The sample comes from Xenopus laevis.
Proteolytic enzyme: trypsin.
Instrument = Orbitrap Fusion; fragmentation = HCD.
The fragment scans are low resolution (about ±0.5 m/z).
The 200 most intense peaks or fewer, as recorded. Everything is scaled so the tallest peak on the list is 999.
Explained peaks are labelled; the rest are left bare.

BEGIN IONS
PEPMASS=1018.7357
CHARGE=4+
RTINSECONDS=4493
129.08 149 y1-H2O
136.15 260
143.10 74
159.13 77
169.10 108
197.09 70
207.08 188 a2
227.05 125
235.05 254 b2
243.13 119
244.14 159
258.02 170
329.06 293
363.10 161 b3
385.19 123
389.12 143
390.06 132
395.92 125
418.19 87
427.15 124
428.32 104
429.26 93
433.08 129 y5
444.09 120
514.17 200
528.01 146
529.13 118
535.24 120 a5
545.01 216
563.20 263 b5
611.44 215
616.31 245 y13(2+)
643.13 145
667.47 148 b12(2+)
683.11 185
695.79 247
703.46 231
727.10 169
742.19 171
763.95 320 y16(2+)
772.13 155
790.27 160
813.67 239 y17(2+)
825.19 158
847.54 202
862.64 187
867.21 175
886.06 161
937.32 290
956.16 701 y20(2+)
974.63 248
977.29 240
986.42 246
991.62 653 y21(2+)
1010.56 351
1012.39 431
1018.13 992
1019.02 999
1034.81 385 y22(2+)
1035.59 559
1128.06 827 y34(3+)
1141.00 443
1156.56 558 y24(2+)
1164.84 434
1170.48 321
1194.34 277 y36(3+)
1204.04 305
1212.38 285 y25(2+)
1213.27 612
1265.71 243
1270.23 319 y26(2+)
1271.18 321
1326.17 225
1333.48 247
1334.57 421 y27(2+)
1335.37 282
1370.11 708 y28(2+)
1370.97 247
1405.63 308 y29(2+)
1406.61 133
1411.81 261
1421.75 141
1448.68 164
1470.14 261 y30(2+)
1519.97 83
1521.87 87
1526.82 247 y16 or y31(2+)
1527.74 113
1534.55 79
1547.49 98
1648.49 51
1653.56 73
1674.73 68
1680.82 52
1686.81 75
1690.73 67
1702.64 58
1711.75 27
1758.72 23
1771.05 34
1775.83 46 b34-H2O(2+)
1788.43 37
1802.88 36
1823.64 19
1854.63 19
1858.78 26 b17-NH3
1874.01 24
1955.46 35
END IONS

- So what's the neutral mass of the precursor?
  4070.914 Da, i.e. (m/z − 1.00728) × 4.

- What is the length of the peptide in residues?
  The peptide is 40 residues long.

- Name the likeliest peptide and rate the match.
  SFQEAQSELNQAAEDLNQSAGEVVHASRGQSGELAAASGK
Est. probability: 0.99
Other candidates: none